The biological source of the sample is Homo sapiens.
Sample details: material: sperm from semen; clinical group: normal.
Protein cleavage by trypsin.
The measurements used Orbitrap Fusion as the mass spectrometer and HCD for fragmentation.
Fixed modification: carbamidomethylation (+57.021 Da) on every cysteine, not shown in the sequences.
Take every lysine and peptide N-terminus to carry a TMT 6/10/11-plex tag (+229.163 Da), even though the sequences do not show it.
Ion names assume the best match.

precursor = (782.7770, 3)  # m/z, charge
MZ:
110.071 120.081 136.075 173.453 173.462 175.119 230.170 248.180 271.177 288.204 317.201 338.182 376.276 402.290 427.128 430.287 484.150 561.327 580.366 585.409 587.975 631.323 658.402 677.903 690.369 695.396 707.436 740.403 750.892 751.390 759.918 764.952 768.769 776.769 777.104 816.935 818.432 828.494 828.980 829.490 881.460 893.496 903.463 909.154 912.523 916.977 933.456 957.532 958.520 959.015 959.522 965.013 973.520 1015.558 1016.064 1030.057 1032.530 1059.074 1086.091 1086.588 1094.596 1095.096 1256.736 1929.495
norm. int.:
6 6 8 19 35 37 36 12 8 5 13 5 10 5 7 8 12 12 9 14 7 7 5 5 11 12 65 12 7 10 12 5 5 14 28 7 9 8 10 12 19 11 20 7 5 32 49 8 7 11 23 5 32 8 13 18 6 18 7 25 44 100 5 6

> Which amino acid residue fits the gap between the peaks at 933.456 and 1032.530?
Peak-to-peak difference 99.074; matches valine (V), residue mass 99.068.

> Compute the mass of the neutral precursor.
Using (m/z − 1.00728) × 3, the mass is 2345.309 Da.

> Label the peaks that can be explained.
y1 (175.119) | y2 (288.204) | y5 (585.409) | y7 (828.494) | y8 (957.532) | y10²⁺ (707.436) | y11²⁺ (764.952) | y12²⁺ (828.980) | y13²⁺ (893.496) | y14²⁺ (959.015) | y15²⁺ (1015.558) | b1 (317.201) | b2 (430.287) | b3 (561.327) | b4 (690.369) | b5 (818.432) | b6 (933.456) | b7 (1032.530) | b8²⁺ (695.396) | b9²⁺ (759.918) | b10²⁺ (816.935) | b11²⁺ (881.460) | b12²⁺ (916.977) | b13²⁺ (973.520) | b14²⁺ (1030.057) | y2-NH3 (271.177) | b13-NH3²⁺ (965.013) | a2 (402.290) | parent-H2O³⁺ (776.769) | parent-NH3³⁺ (777.104) | intact tag (230.170) | y14²⁺ 13C (959.522) | y15²⁺ 13C (1016.064)

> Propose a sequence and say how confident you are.
SLMEQDVKENEALLLR
Match confidence: 0.99
Other contenders: none found

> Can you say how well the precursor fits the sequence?
We calculate m/z 782.7750, so the error is +2.6 ppm.

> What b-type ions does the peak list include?
b1, b2, b3, b4, b5, b6, b7, b8, b9, b10, b11, b12, b13 and b14.

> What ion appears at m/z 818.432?
m/z 818.432, ion b5, the first 5 residues (SLMEQ), charge 1+.